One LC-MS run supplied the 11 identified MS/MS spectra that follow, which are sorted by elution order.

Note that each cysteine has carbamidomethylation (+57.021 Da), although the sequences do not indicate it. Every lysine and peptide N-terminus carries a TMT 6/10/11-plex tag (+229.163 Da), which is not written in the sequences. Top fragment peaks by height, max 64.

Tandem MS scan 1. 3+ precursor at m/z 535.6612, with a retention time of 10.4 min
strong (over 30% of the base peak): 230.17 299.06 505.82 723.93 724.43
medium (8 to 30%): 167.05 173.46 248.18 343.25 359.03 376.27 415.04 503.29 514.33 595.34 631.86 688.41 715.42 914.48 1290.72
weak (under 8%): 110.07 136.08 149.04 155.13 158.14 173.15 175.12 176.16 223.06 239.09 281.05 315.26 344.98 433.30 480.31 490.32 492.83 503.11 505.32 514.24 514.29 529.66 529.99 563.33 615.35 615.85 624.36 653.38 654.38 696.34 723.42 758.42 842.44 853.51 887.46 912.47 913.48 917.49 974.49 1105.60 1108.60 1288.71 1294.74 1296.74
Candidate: LHDKYNK, very strong
Modifications: only the fixed ones
Molecular formula: C65[13C]12H124N15[15N]3O18
Theoretical neutral mass: 1603.9655 Da
Precursor error: -2.3 ppm
Source protein: Uncharacterized protein (CTHT_0012320, G0S147)
Observed mass: 1603.962 Da
Annotation:
  230.17 cleaved tag
  505.82 y4^2+
  631.86 y6^2+
  595.34 b3
  376.27 y1
  343.25 b1
  315.26 a1
  563.33 y5^2+
  110.07 immonium H
  529.99 p-17^3+
  653.38 y3
  490.32 y2
  529.66 p-18^3+
  480.31 b2
  615.35 b6^2+
  136.08 immonium Y

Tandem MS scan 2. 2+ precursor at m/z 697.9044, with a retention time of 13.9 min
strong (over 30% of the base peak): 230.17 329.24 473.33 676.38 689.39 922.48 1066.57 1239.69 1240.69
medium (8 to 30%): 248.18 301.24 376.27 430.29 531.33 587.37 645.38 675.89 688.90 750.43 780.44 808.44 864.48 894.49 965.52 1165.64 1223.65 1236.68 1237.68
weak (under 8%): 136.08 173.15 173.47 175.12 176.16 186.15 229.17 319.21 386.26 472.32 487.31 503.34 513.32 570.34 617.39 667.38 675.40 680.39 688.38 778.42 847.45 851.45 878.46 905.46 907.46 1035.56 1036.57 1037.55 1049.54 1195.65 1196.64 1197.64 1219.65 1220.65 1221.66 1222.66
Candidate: VTTNYNPK, very strong
Modifications: only the fixed ones
Molecular formula: C57[13C]8H105N13[15N]2O18
Theoretical neutral mass: 1393.7971 Da
Precursor error: -2.1 ppm
Source protein: Alpha-1,2-mannosyltransferase-like protein (CTHT_0037130, G0S7Q1)
Observed mass: 1393.794 Da
Annotation:
  473.33 y2
  230.17 cleaved tag
  922.48 b6
  689.39 p-17^2+
  1066.57 y7
  329.24 b1
  808.44 b5
  645.38 b4
  301.24 a1
  587.37 y3
  430.29 b2
  688.90 p-18^2+
  965.52 y6
  750.43 y4
  864.48 y5
  376.27 y1
  894.49 a6
  531.33 b3
  780.44 a5
  905.46 b6-17
  1049.54 y7-17
  570.34 y3-17
  136.08 immonium Y
  847.45 y5-17
  503.34 a3
  513.32 b3-18

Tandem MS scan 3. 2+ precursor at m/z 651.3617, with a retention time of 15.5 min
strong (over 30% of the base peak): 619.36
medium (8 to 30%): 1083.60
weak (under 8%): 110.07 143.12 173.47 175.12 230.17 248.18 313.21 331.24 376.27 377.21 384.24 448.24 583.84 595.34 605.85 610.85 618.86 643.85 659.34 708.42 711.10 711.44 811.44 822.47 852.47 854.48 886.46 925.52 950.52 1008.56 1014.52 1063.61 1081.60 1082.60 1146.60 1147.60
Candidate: M[+15.9949]APNLNQIR, strong
Modifications: oxidation on M1
Molecular formula: C52[13C]4H97N16[15N]O16S
Theoretical neutral mass: 1300.7124 Da
Precursor error: -2.8 ppm
Source protein: FAD-binding PCMH-type domain-containing protein (CTHT_0069040, G0SH80)
Observed mass: 1300.709 Da
Annotation:
  619.36 p-64^2+
  854.48 y7
  230.17 cleaved tag
  925.52 y8
  175.12 y1
  384.24 b2-64
  950.52 b7-64
  595.34 b4-64
  822.47 b6-64
  377.21 b1
  708.42 b5-64
  659.34 b4
  448.24 b2
  1063.61 b8-64
  886.46 b6
  1014.52 b7

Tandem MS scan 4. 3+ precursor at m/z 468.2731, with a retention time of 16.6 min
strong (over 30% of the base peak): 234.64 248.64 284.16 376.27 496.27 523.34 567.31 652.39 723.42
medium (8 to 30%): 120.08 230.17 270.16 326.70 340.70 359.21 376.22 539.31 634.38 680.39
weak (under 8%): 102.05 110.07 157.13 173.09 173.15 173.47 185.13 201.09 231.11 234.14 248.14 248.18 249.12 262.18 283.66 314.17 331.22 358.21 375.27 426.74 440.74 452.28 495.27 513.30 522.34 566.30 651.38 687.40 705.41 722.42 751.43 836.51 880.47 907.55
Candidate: EHALAEFK, very strong
Modifications: only the fixed ones
Molecular formula: C59[13C]8H105N13[15N]2O17
Theoretical neutral mass: 1401.8022 Da
Precursor error: -3.4 ppm
Source protein: 26S protease subunit RPT4 (26S protease subunit SUG2)-like protein (CTHT_0003750, G0RZQ0)
Observed mass: 1401.797 Da
Annotation:
  496.27 b2
  567.31 b3
  248.64 b2^2+
  523.34 y2
  284.16 b3^2+
  723.42 y4
  376.27 y1
  652.39 y3
  359.21 b1
  340.70 b4^2+
  230.17 cleaved tag
  634.38 y3-18
  539.31 a3
  680.39 b4
  376.22 b5^2+
  120.08 immonium F
  110.07 immonium H
  836.51 y5
  185.13 internal AL
  157.13 internal AL-28
  751.43 b5
  201.09 internal AE
  173.09 internal AE-28
  705.41 y4-18
  331.22 a1
  262.18 y2^2+
  440.74 b6^2+
  880.47 b6
  102.05 immonium E
  907.55 y6
  314.17 internal LAE

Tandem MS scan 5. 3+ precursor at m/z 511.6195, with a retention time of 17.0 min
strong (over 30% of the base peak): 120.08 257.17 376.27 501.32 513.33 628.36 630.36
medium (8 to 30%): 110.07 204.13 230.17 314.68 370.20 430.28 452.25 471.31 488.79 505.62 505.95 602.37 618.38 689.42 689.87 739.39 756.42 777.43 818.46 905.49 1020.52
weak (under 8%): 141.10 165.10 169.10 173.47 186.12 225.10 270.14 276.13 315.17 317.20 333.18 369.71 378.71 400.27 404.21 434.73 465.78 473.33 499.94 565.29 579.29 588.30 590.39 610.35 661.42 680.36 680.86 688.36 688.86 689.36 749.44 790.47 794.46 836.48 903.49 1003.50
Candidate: SLAEFQDHK, very strong
Modifications: only the fixed ones
Molecular formula: C63[13C]8H111N15[15N]2O20
Theoretical neutral mass: 1531.8400 Da
Precursor error: -2.2 ppm
Source protein: Coatomer subunit beta (CTHT_0034860, G0S6G7)
Observed mass: 1531.837 Da
Annotation:
  630.36 b4
  376.27 y1
  513.33 y2
  120.08 immonium F
  628.36 y3
  501.32 b3
  257.17 y2^2+
  777.43 b5
  1020.52 b7
  230.17 cleaved tag
  505.95 p-17^3+
  110.07 immonium H
  505.62 p-18^3+
  430.28 b2
  602.37 a4
  370.20 y4-17^2+
  314.68 y3^2+
  452.25 y5^2+
  905.49 b6
  756.42 y4
  739.39 y4-17
  749.44 a5
  369.71 y4-18^2+
  579.29 b8^2+
  317.20 b1
  276.13 internal FQ
  903.49 y5
  473.33 a3
  378.71 y4^2+
  1003.50 b7-17
  610.35 y3-18

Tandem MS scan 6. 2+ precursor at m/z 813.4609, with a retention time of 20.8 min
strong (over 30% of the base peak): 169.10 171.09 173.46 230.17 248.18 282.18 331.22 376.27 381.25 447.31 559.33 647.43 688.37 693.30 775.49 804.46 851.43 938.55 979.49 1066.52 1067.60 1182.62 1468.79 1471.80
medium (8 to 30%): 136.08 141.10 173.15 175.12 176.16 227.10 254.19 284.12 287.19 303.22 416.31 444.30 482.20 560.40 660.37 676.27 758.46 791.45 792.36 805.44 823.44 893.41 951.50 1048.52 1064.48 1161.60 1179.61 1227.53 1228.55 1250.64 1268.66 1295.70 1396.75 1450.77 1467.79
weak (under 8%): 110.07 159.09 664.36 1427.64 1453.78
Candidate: TIDEYQSLAK, very strong
Modifications: only the fixed ones
Molecular formula: C67[13C]8H122N14[15N]2O23
Theoretical neutral mass: 1624.9078 Da
Precursor error: -0.3 ppm
Source protein: Copper homeostasis protein cutC homolog (CTHT_0064910, G0SG37)
Observed mass: 1624.907 Da
Annotation:
  230.17 cleaved tag
  559.33 b3
  376.27 y1
  1067.60 y7
  688.37 b4
  447.31 y2
  804.46 p-18^2+
  979.49 b6
  647.43 y4
  1066.52 b7
  331.22 b1
  1182.62 y8
  938.55 y6
  851.43 b5
  775.49 y5
  1250.64 b9
  1179.61 b8
  444.30 b2
  1295.70 y9
  560.40 y3
  136.08 immonium Y
  1161.60 b8-18
  823.44 a5
  660.37 a4
  303.22 a1
  951.50 a6
  416.31 a2
  758.46 y5-17

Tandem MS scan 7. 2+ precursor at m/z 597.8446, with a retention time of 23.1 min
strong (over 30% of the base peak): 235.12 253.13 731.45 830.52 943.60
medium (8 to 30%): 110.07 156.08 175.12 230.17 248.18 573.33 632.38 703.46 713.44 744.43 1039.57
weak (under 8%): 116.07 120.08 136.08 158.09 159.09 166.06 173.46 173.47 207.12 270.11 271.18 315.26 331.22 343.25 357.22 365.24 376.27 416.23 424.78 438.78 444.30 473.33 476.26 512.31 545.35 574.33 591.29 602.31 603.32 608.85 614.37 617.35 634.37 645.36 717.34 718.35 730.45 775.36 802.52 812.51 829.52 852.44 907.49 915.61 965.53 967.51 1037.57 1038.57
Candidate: ICAAVYLR, strong
Modifications: only the fixed ones
Molecular formula: C51[13C]4H92N13[15N]O13S
Theoretical neutral mass: 1193.6794 Da
Precursor error: -3.9 ppm
Source protein: Small ribosomal subunit protein uS4m (CTHT_0032490, G0S573)
Observed mass: 1193.675 Da
Annotation:
  230.17 cleaved tag
  175.12 y1
  744.43 b5
  645.36 b4
  852.44 y7
  136.08 immonium Y
  907.49 b6
  343.25 b1
  574.33 b3
  271.18 y2-17
  158.09 y1-17
  315.26 a1

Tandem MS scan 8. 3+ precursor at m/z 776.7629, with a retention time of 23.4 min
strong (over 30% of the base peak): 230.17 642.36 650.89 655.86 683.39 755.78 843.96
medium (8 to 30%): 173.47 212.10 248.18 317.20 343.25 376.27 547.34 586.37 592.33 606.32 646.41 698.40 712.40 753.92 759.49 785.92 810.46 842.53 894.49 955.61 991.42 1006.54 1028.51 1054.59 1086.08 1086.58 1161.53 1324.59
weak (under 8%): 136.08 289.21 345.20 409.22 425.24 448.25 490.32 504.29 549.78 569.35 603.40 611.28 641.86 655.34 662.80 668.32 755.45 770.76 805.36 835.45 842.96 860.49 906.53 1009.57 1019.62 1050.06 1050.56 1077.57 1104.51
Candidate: SPIDPSSDEGIRLENLK, strong
Modifications: only the fixed ones
Molecular formula: C95[13C]8H172N24[15N]2O34
Theoretical neutral mass: 2327.2738 Da
Precursor error: -3.0 ppm
Source protein: Mating factor A secretion protein STE6-like protein (CTHT_0025690, G0S617)
Observed mass: 2327.267 Da
Annotation:
  843.96 y13^2+
  642.36 b4
  230.17 cleaved tag
  650.89 y9^2+
  1006.54 y16^2+
  317.20 b1
  586.37 y8^2+
  376.27 y1
  1028.51 b8
  770.76 p-18^3+
  289.21 a1
  603.40 y3
  835.45 y13-17^2+

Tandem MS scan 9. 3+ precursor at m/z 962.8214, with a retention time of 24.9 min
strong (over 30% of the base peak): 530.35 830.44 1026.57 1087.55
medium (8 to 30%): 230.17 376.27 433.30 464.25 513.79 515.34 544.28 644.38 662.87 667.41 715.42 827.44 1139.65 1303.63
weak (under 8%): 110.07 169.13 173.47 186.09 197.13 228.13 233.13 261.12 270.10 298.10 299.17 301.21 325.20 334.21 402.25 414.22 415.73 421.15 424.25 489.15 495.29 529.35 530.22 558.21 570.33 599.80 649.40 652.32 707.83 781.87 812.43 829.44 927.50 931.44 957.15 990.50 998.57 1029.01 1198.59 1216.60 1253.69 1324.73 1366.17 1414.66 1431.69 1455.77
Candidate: ATIEADPVLNAMQSEPYCHPGK, very strong
Modifications: only the fixed ones
Molecular formula: C120[13C]8H202N30[15N]2O39S2
Theoretical neutral mass: 2885.4457 Da
Precursor error: -1.2 ppm
Source protein: Uncharacterized protein (CTHT_0003710, G0RZP6)
Observed mass: 2885.442 Da
Annotation:
  830.44 b6
  530.35 y3
  1087.55 y7
  1026.57 b8
  544.28 y7^2+
  644.38 b4
  1303.63 y9
  715.42 b5
  667.41 y4
  1139.65 b9
  433.30 y2
  827.44 y5
  515.34 b3
  376.27 y1
  230.17 cleaved tag
  1324.73 b11
  421.15 internal PYC
  812.43 b6-18
  1253.69 b10
  402.25 b2
  927.50 b7
  169.13 internal PV-28
  990.50 y6
  228.13 internal LN
  110.07 immonium H
  558.21 internal PYCH
  424.25 internal PVLN
  414.22 y5^2+
  299.17 internal LNA
  649.40 y4-18
  998.57 a8
  1414.66 y10-17
  301.21 b1
  1216.60 y8
  652.32 y9^2+
  495.29 internal PVLNA
  1455.77 b12
  1431.69 y10
  197.13 internal PV
  599.80 y8-18^2+
  781.87 y11^2+
  1029.01 y16^2+
  298.10 internal CH
  1198.59 y8-18
  707.83 y10-17^2+
  957.15 p-17^3+
  233.13 internal PY-28
  261.12 internal PY
  334.21 y4^2+
  270.10 internal CH-28
  186.09 internal NA

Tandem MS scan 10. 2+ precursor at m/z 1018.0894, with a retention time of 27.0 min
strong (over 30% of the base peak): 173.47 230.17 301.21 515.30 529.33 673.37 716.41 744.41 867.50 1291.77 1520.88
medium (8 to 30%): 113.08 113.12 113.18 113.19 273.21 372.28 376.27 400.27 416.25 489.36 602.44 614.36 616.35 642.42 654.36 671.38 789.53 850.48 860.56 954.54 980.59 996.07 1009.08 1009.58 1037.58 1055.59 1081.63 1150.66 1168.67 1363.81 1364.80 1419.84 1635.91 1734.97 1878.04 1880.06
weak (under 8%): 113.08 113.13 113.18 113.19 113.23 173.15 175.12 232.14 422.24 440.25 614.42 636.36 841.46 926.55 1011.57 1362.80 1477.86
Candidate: AVDTGAPITIPVGPATLGR, very strong
Modifications: only the fixed ones
Molecular formula: C88[13C]4H156N23[15N]O27
Theoretical neutral mass: 2034.1676 Da
Precursor error: -1.7 ppm
Source protein: ATP synthase subunit beta (CTHT_0006240, G0RYC9)
Observed mass: 2034.164 Da
Annotation:
  744.41 b6
  867.50 y9
  515.30 b3
  1291.77 y13
  230.17 cleaved tag
  673.37 b5
  1520.88 y16
  301.21 b1
  716.41 a6
  400.27 b2
  616.35 b4
  1168.67 b10
  1055.59 b9
  1081.63 y11
  1419.84 y15
  954.54 b8
  1635.91 y17
  850.48 y9-17
  273.21 a1
  1150.66 b10-18
  1009.58 p-17^2+
  1037.58 b9-18
  980.59 y10
  671.38 y7
  1009.08 p-18^2+
  1734.97 y18
  372.28 a2
  1364.80 b12
  654.36 y7-17
  1363.81 y14 M+1
  614.36 y6
  841.46 b7
  175.12 y1
  1362.80 y14
  422.24 internal PVGPA
  926.55 a8
  232.14 y2
  440.25 internal PATLG

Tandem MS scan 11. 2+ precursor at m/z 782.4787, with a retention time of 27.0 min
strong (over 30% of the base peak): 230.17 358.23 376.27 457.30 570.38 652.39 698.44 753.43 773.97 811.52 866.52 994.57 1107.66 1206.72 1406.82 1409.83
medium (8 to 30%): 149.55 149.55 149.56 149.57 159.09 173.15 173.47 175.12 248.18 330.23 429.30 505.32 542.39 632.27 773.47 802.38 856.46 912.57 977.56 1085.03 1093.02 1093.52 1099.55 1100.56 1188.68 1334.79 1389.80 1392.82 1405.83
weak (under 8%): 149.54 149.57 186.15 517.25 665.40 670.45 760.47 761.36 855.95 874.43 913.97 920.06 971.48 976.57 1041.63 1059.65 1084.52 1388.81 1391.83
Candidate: QVIQLTFEK, very strong
Modifications: only the fixed ones
Molecular formula: C67[13C]8H124N14[15N]2O19
Theoretical neutral mass: 1562.9438 Da
Precursor error: -0.6 ppm
Source protein: MIF4G domain-containing protein (CTHT_0071550, G0SFP0)
Observed mass: 1562.943 Da
Annotation:
  230.17 cleaved tag
  358.23 b1
  457.30 b2
  753.43 y4
  570.38 b3
  698.44 b4
  994.57 y6
  1107.66 y7
  376.27 y1
  866.52 y5
  811.52 b5
  773.97 p-17^2+
  1206.72 y8
  652.39 y3
  505.32 y2
  912.57 b6
  330.23 a1
  1188.68 b8
  429.30 a2
  977.56 y6-17
  773.47 p-18^2+
  542.39 a3
  976.57 y6-18
  1059.65 b7
  1041.63 b7-18

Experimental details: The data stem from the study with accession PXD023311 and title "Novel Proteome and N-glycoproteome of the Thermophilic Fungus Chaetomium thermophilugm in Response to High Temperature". The origin of the sample is Thermochaetoides thermophila. The peptides come from proteins digested with trypsin. Spectra from Q Exactive Plus, fragmentation method HCD.